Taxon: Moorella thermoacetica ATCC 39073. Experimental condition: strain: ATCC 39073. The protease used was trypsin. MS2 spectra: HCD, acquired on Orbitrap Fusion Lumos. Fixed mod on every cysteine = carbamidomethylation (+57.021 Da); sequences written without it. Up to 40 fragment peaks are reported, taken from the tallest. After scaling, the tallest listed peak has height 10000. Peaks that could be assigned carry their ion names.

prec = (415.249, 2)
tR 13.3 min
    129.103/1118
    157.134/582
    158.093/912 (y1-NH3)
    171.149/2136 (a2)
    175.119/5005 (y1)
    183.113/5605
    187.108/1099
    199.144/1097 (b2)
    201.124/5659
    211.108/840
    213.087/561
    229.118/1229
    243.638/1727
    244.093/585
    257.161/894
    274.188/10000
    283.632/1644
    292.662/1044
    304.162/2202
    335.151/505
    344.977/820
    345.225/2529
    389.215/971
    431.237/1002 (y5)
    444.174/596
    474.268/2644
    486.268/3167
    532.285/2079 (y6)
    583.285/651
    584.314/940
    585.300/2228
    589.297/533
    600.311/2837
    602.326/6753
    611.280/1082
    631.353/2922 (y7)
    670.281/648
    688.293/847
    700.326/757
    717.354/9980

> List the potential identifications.
1) VVVTGAAGR | 0.99